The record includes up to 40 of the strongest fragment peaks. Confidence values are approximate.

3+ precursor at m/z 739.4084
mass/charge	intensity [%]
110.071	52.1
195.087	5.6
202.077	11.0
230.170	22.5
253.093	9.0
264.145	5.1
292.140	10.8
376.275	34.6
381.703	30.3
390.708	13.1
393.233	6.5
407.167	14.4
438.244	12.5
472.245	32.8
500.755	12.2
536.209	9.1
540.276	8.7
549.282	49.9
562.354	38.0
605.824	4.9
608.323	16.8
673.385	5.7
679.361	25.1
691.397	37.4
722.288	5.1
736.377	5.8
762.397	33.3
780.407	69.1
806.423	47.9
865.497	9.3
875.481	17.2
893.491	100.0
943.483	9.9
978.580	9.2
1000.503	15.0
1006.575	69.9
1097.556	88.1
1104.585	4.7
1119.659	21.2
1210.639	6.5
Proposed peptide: (+229.16)-YSQATLIIPGHDEWK(+229.16) (99%)
Elemental formula: C97[13C]8H160N22[15N]2O28
Theoretical neutral mass: 2215.2043 Da
Precursor mass error: -0.4 ppm
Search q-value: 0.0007
Stretches of unproven order: S2-Q3
Assigned peaks: imm H at 110.07 | internal-GH at 195.09 | tag ion at 230.17 | internal-HD at 253.09 | internal-PGH at 292.14 | y1 at 376.28 | b1 at 393.23 | internal-PGHD at 407.17 | y5²⁺ at 472.25 | y6²⁺ at 500.76 | internal-PGHDE at 536.21 | y7-H2O²⁺ at 540.28 | y7²⁺ at 549.28 | y2 at 562.35 | y8²⁺ at 605.82 | b3 at 608.32 | y3-H2O at 673.39 | b4 at 679.36 | y3 at 691.40 | internal-PGHDEW at 722.29 | b5-H2O at 762.40 | b5 at 780.41 | y4 at 806.42 | a6 at 865.50 | b6-H2O at 875.48 | b6 at 893.49 | y5 at 943.48 | a7 at 978.58 | y6 at 1000.50 | b7 at 1006.58 | y7 at 1097.56 | b8 at 1119.66 | y8 at 1210.64

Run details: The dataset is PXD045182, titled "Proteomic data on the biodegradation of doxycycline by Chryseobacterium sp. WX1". This one is from Chryseobacterium sp. P567. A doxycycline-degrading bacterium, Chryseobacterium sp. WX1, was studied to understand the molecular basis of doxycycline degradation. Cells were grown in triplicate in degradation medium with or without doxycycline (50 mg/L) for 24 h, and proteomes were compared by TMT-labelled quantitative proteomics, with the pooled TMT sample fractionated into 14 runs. Digestion: trypsin. How were the spectra acquired? On Orbitrap Exploris 480, using HCD.